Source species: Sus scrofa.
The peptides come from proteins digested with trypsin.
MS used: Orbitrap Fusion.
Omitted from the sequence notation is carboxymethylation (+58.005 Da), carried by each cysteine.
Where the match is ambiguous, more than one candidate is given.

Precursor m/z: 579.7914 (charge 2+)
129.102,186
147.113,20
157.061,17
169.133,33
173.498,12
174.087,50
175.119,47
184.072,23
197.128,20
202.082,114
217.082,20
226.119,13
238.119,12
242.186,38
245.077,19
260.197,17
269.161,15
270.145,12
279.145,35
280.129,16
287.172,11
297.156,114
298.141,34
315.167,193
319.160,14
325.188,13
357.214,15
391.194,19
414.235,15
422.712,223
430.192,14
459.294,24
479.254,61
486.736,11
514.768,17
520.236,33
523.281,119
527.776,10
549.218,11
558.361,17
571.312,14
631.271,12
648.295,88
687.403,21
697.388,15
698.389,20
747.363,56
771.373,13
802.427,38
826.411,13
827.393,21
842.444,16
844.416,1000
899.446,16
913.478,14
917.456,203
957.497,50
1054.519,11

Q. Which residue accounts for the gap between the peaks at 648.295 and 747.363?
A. A difference of 99.068 is observed; it matches valine (V), residue mass 99.068.

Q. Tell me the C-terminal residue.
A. The residue is arginine (R).

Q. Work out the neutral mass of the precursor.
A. The calculation (m/z − 1.00728) × 2 returns 1157.568 Da.

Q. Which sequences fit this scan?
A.
1) NSLPVQETDR, probability 99%

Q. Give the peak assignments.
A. y7 = 844.42, y7(2+) = 422.71, b3 = 315.17, b3-H2O = 297.16, b2 = 202.08, y5 = 648.30, y8(2+) = 479.25, y6 = 747.36, y8 = 957.50, a2 = 174.09, y1 = 175.12, b3-NH3 = 298.14, y4 = 520.24, internal PV-CO = 169.13, b2-H2O = 184.07, y7-NH3 = 827.39, internal PV = 197.13, internal TD = 217.08, y3 = 391.19, y7-H2O = 826.41, internal PVQ = 325.19, y5-NH3 = 631.27, a3 = 287.17
Further peaks fit a co-eluting peptide: LKDDEVAQLK (2+, m/z 579.82): y1 = 147.11, b2 = 242.19, y2 = 260.20, b3 = 357.21, y4 = 459.29, y5 = 558.36, y6 = 687.40, y7 = 802.43, b8 = 899.45, y8 = 917.46